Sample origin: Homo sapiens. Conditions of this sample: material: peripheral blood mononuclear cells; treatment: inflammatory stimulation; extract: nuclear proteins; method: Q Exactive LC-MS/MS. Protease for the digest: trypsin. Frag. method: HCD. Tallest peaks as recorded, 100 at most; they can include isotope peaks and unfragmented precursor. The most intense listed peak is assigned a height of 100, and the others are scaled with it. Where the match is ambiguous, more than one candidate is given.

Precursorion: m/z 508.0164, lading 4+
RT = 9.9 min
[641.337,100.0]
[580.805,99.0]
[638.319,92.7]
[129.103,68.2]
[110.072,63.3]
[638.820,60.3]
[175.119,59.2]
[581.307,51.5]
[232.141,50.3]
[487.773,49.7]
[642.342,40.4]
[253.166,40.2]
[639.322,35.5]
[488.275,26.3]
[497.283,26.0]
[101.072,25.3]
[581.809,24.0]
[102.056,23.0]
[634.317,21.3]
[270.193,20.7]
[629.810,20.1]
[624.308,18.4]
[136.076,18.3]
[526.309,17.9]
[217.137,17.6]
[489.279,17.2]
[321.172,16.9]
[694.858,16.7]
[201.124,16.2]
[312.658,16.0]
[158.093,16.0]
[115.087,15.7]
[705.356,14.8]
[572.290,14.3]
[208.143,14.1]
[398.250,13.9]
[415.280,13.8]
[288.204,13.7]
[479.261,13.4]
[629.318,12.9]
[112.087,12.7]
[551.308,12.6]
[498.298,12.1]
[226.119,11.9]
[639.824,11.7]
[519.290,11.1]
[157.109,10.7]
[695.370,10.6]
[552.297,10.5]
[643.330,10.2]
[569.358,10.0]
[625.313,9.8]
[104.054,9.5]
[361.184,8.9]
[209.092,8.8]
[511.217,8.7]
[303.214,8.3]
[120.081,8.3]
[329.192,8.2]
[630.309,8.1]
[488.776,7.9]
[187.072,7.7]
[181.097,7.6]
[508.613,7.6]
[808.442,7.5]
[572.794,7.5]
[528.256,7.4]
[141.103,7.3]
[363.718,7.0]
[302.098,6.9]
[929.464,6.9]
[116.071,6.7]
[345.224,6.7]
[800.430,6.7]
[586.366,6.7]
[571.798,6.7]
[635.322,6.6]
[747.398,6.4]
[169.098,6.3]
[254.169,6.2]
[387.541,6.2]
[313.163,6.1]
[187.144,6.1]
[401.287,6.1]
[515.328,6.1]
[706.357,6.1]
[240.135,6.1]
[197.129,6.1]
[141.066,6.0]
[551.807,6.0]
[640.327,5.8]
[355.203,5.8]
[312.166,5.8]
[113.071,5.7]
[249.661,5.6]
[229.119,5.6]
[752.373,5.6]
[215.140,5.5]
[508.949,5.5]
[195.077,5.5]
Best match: LRQQDLDGELRSEKEGR (0.99)
Elemental formula: C82H141N29O31 | Bonds covered: 12 of 16 | From protein: Cell division cycle 5-like protein (CDC5L, Q99459) | Taxon: Homo sapiens | Precursor neutral mass: 2028.036 Da | Order not shown by the fragments: L1-R2, L10-R11, S12-K14
Peak labels:
641.337	b5
580.805	y10²⁺
638.319	y11²⁺
638.820	y11²⁺ 13C
175.119	y1
581.307	y10²⁺ 13C
232.141	y2
487.773	y8²⁺
642.342	b5 13C
253.166	b2-NH3
639.322	y11²⁺ 13C2
488.275	y8²⁺ 13C
101.072	immonium Q
581.809	y10²⁺ 13C2
102.056	immonium E
270.193	b2
629.810	y11-NH3²⁺
624.308	b5-NH3
526.309	b4
321.172	b5²⁺
694.858	y12²⁺
201.124	internal DL-CO
312.658	b5-NH3²⁺
158.093	y1-NH3
705.356	y6
572.290	y10-NH3²⁺
398.250	b3
479.261	y8-NH3²⁺
629.318	y11-H2O²⁺
112.087	immonium R-NH3
639.824	y11²⁺ 13C3
157.109	y1-H2O
552.297	y9²⁺
625.313	b5-NH3 13C
361.184	y3
630.309	y11-NH3²⁺ 13C
488.776	y8²⁺ 13C2
187.072	internal GE
181.097	y3²⁺
572.794	y10-NH3²⁺ 13C
528.256	b9²⁺
302.098	internal DGE
571.798	y10-H2O²⁺
254.169	b2-NH3 13C
387.541	y10³⁺
313.163	b5-NH3²⁺ 13C
706.357	y6 13C
312.166	b5-H2O²⁺
229.119	internal DL
752.373	y13²⁺